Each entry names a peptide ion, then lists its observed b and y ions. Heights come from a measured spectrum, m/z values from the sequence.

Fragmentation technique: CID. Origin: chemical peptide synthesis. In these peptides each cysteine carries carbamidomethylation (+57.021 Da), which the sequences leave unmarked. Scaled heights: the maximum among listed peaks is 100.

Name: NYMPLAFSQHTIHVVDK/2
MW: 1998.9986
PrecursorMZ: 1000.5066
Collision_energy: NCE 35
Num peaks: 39
361.2082 9 y3
409.1540 18 b3
460.2766 12 y4
506.2068 3 b4
582.3120 4 y10^2
595.2766 1 b10^2
597.3355 28 y5
619.2908 5 b5
655.8462 3 y11^2
690.3279 6 b6
691.3647 7 y12^2
702.3425 3 b12^2
710.4196 9 y6
747.9068 2 y13^2
770.8719 9 b13^2
796.4332 100 y14^2
811.4672 19 y7
820.4061 35 b14^2
837.3964 23 b7
861.9534 42 y15^2
924.4284 3 b8
927.4538 75 b16^2
943.4851 16 y16^2
948.5261 31 y8
1052.4869 6 b9
1076.5847 9 y9
1163.6167 34 y10
1189.5459 8 b10
1290.5936 6 b11
1310.6852 38 y11
1381.7223 25 y12
1403.6776 20 b12
1494.8064 6 y13
1540.7366 11 b13
1591.8591 48 y14
1639.8049 17 b14
1722.8995 2 y15
1738.8734 7 b15
1853.9003 1 b16

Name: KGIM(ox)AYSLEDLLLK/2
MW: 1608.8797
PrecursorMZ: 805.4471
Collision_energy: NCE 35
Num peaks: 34
260.1969 19 y2
299.2078 7 b3
373.2809 16 y3
384.1915 2 b7^2
422.2629 10 y7^2
446.2432 8 b4
486.3650 63 y4
505.2548 6 b9^2
517.2803 16 b5
547.3106 15 y9^2
562.7682 29 b10^2
601.3920 33 y5
619.3103 33 b11^2
656.3469 9 y11^2
675.8523 16 b12^2
680.3436 34 b6
712.8889 15 y12^2
730.4345 74 y6
732.3943 17 b13^2
741.3997 27 y13^2
767.3756 17 b7
843.5186 23 y7
880.4597 18 b8
930.5506 72 y8
1009.5023 20 b9
1093.6140 55 y9
1124.5293 100 b10
1164.6511 46 y10
1237.6133 47 b11
1311.6865 23 y11
1350.6974 75 b12
1424.7705 9 y12
1463.7814 40 b13
1481.7920 51 y13

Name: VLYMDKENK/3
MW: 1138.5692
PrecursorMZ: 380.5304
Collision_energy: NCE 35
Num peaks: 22
131.0815 1 y2^2
147.1128 1 y1
195.6028 1 y3^2
213.1598 9 b2
259.6503 1 y4^2
261.1557 2 y2
317.1638 1 y5^2
376.2231 1 b3
382.6840 1 y6^2
390.1983 1 y3
440.2177 1 b7^2
464.2157 100 y7^2
497.2391 1 b8^2
507.2636 1 b4
518.2933 1 y4
520.7577 30 y8^2
622.2905 1 b5
633.3203 1 y5
750.3855 1 b6
764.3607 1 y6
879.4280 1 b7
927.4241 1 y7

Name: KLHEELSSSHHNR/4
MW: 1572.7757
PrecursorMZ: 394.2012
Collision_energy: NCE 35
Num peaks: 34
175.1190 1 y1
190.1263 1 b3^2
213.6140 40 y3^2
217.4421 1 y5^3
242.1863 5 b2
246.4528 13 y6^3
254.6475 2 b4^2
282.1435 16 y4^2
289.1619 16 y2
313.1581 13 y8^3
319.1689 6 b5^2
325.6595 14 y5^2
337.8417 1 b9^3
356.1723 1 y9^3
369.1755 28 y6^2
375.7109 51 b6^2
379.2452 8 b3
399.1865 2 y10^3
412.6915 100 y7^2
419.2269 2 b7^2
426.2208 30 y3
429.2143 4 b11^3
444.8728 7 y11^3
462.7429 2 b8^2
469.2336 60 y8^2
482.5675 41 y12^3
506.2589 2 b9^2
533.7549 17 y9^2
563.2797 3 y4
574.7884 5 b10^2
598.2762 9 y10^2
637.3304 1 b5
824.3758 1 y7
1011.5106 1 b9

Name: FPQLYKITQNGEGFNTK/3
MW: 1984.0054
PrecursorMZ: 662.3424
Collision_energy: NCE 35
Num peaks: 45
245.1284 7 b2
248.1605 2 y2
255.1396 1 y4^2
348.1716 1 y6^2
362.2034 3 y3
373.1870 5 b3
376.6823 1 y7^2
389.2183 1 b6^2
433.7038 2 y8^2
445.7604 1 b7^2
486.2711 14 b4
496.2842 3 b8^2
497.7331 4 y9^2
509.2718 4 y4
548.2569 8 y10^2
560.3135 9 b9^2
566.2933 24 y5
604.7990 5 y11^2
649.3344 8 b5
668.8464 4 y12^2
695.3359 9 y6
710.3670 6 b12^2
738.8777 1 b13^2
750.3781 69 y13^2
752.3574 26 y7
777.4294 3 b6
806.9201 62 y14^2
812.4119 2 b14^2
866.4003 26 y8
869.4334 2 b15^2
870.9494 100 y15^2
890.5134 5 b7
919.4758 14 y16^2
919.9572 14 b16^2
991.5612 3 b8
994.4589 5 y9
1095.5065 7 y10
1119.6198 1 b9
1208.5906 2 y11
1233.6626 1 b10
1290.6841 1 b11
1336.6855 1 y12
1419.7267 1 b12
1476.7482 1 b13
1499.7489 1 y13

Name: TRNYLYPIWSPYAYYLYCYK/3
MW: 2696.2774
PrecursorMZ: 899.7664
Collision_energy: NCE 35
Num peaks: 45
258.1561 1 b2
310.1761 4 y2
324.6768 1 b5^2
372.1990 1 b3
406.2085 1 b6^2
454.7349 11 b7^2
455.2124 11 y6^2
470.2068 35 y3
535.2623 4 b4
572.2626 1 y8^2
604.3166 37 b9^2
633.2701 95 y4
647.8326 38 b10^2
648.3464 61 b5
653.7943 3 y9^2
696.3589 5 b11^2
702.3207 63 y10^2
745.8367 37 y11^2
746.3542 69 y5
777.8906 12 b12^2
811.4097 92 b6
813.4092 66 b13^2
838.8763 68 y12^2
894.9409 1 b14^2
908.4625 2 b7
909.4175 42 y6
943.9448 100 y14^2
1021.5466 69 b8
1025.4764 25 y15^2
1072.4808 55 y7
1082.0184 1 y16^2
1143.5179 26 y8
1207.6259 36 b9
1276.0931 9 b19^2
1294.6578 42 b10
1298.6221 1 y19^2
1306.5813 11 y9
1391.7107 1 b11
1403.6340 75 y10
1490.6660 28 y11
1554.7739 1 b12
1625.8110 1 b13
1676.7454 8 y12
1789.8295 1 y13
1886.8822 1 y14

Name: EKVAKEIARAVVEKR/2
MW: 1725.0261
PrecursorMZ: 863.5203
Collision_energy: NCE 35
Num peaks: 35
258.1448 1 b2
303.2139 36 y2
357.2133 4 b3
428.2504 4 b4
429.2694 1 y7^2
432.2565 5 y3
435.2582 2 b8^2
464.7880 1 y8^2
513.3087 4 b9^2
521.3300 5 y9^2
531.3250 6 y4
556.3453 4 b5
585.8513 2 y10^2
630.3933 3 y5
647.8957 3 b12^2
649.8988 6 y11^2
685.3879 5 b6
685.4174 5 y12^2
701.4304 13 y6
712.4170 4 b13^2
734.9515 8 y13^2
776.4645 16 b14^2
798.4720 6 b7
798.9990 82 y14^2
869.5091 3 b8
928.5687 2 y8
1025.6102 11 b9
1041.6527 6 y9
1096.6473 2 b10
1170.6953 4 y10
1195.7157 11 b11
1294.7842 18 b12
1369.8274 1 y12
1423.8268 100 b13
1551.9218 68 b14

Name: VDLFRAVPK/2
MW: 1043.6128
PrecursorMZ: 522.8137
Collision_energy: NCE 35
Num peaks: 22
147.1128 1 y1
215.1026 1 b2
244.1656 34 y2
285.6897 1 y5^2
316.1818 1 b5^2
328.1867 1 b3
343.2340 2 y3
351.7003 1 b6^2
359.2239 1 y6^2
401.2345 1 b7^2
414.2711 1 y4
415.7660 74 y7^2
449.7609 2 b8^2
473.2794 6 y8^2
570.3722 2 y5
631.3562 1 b5
702.3933 5 b6
717.4406 4 y6
801.4617 100 b7
830.5247 5 y7
898.5145 1 b8
945.5516 1 y8

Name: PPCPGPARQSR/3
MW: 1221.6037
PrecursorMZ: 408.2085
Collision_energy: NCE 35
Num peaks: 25
175.1190 1 y1
195.1128 2 b2
262.1510 1 y2
273.6590 1 y4^2
309.1775 1 y5^2
355.1435 4 b3
357.7039 2 y6^2
386.2146 7 y7^2
390.2096 3 y3
417.2080 1 b8^2
434.7410 58 y8^2
452.1962 1 b4
481.2373 1 b9^2
509.2177 4 b5
514.7563 28 y9^2
524.7533 2 b10^2
563.2827 100 y10^2
606.2704 1 b6
617.3478 1 y5
677.3076 1 b7
714.4006 1 y6
771.4220 1 y7
833.4087 1 b8
868.4748 1 y8
961.4672 1 b9